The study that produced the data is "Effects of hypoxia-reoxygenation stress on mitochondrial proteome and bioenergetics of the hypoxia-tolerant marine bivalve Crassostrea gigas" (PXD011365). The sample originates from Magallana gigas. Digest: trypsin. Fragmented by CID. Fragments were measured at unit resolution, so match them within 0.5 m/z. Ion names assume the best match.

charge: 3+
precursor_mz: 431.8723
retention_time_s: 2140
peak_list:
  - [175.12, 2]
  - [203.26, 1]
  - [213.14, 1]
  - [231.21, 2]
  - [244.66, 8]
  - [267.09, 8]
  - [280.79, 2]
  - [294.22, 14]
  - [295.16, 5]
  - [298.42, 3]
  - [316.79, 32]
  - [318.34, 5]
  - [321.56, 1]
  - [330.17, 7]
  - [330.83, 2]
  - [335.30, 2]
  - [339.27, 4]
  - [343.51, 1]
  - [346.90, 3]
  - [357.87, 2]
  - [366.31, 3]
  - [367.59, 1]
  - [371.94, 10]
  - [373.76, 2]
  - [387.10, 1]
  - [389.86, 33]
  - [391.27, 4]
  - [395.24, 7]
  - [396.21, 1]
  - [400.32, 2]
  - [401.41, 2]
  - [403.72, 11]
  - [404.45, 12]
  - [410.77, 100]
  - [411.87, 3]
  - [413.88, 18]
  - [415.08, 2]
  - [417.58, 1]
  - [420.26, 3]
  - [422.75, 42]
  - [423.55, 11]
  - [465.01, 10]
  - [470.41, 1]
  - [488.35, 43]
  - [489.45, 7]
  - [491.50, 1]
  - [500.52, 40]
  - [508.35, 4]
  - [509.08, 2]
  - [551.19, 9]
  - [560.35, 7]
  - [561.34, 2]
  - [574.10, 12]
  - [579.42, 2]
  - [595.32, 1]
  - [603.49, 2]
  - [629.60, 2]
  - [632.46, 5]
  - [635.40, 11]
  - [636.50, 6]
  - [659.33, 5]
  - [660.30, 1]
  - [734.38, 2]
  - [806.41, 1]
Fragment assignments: 391.27 -> y3, 488.35 -> y4, 244.66 -> y4++, 635.40 -> y5, 318.34 -> y5++, 734.38 -> y6, 465.01 -> y8++, 500.52 -> y9++, 574.10 -> y10++, 366.31 -> b3, 659.33 -> b6, 330.17 -> b6++, 403.72 -> b7++, 551.19 -> b10-H2O++, 489.45 -> y4 iso1, 636.50 -> y5 iso1, 660.30 -> b6 iso1
Hits:
1. M[Oxidation]FAGHVFPSER (99%)
Mods: oxidation on M1
Bond coverage: 7 of 10
Neutral mass: 1292.595 Da
Order not shown by the fragments: G4-H5, S9-R11